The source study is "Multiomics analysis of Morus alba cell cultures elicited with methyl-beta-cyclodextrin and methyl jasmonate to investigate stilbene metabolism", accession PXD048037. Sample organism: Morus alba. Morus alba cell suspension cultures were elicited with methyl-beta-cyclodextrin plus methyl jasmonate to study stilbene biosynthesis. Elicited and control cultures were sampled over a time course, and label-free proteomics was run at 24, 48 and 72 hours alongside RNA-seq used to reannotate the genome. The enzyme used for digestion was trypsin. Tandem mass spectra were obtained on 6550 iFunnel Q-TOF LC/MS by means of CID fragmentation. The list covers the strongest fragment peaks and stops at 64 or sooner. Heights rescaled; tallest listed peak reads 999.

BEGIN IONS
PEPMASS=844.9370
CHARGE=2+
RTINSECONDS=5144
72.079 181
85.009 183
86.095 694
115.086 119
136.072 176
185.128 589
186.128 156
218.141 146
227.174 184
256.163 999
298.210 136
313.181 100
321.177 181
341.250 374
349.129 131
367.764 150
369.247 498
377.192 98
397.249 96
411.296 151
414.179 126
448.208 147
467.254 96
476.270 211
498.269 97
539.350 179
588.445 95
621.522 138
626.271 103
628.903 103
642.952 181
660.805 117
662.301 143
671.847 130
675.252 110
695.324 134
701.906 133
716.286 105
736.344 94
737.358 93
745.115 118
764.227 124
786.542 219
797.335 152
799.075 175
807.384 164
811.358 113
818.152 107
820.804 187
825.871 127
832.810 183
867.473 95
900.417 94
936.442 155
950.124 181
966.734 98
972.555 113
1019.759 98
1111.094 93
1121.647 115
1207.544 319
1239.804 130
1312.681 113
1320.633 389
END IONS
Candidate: IAAILGDVEAEMVTEK 0.90
Calculated monoisotopic mass: 1687.8702 Da; Precursor error: -6.4 ppm; Share of listed intensity explained: 45%; Protein: SH3 domain-containing protein (L484_015634, W9QY31); Measured neutral mass: 1687.859 Da
Matched peaks:
- y4, 476.27
- y6, 736.34
- y7, 807.38
- y8, 936.44
- y11, 1207.54
- y12, 1320.63
- y12++, 660.81
- b2, 185.13
- b3, 256.16
- b4, 369.25
- b6, 539.35
- b13, 1312.68
- a4, 341.25
- internal-AIL, 298.21
- Imm-V, 72.08
- Imm-L/I, 86.10